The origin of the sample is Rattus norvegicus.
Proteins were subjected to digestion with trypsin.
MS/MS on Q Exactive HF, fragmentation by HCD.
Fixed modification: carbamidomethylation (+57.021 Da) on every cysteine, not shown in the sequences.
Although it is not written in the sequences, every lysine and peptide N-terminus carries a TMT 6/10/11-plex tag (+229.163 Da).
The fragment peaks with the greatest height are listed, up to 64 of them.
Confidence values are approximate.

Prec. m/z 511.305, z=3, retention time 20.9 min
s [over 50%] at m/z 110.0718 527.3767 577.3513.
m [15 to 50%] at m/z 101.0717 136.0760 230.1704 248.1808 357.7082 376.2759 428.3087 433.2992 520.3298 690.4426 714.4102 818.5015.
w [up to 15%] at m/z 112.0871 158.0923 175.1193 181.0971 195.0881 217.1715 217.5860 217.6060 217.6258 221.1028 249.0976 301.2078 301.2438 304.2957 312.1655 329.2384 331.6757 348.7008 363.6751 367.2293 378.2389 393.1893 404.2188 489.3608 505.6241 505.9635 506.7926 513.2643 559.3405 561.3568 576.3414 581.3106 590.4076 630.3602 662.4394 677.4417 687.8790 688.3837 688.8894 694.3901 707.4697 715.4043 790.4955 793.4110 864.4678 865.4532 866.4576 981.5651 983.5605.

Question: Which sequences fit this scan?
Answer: VVVYQHGSGK, 99%

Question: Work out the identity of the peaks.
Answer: [(110.0718, "immonium H"), (577.3513, "y4"), (527.3767, "b3"), (230.1704, "whole tag"), (136.0760, "immonium Y"), (818.5015, "b5"), (690.4426, "b4"), (520.3298, "y3"), (428.3087, "b2"), (714.4102, "y5"), (376.2759, "y1"), (357.7082, "y5++"), (433.2992, "y2"), (101.0717, "immonium Q"), (329.2384, "b1"), (195.0881, "int HG"), (301.2438, "a1"), (505.9635, "p-NH3+++ isotope"), (505.6241, "p-NH3+++"), (348.7008, "y5-H2O++"), (559.3405, "y4-H2O"), (506.7926, "b7++")]

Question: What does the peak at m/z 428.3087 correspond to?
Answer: That's b2 at m/z 428.3087, in other words the first 2 residues (VV), charge 1+.

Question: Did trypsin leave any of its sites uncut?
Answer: No missed sites.

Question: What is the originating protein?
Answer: Small ribosomal subunit protein uS9m (Mrps9, A6INQ7), residues 277 to 286.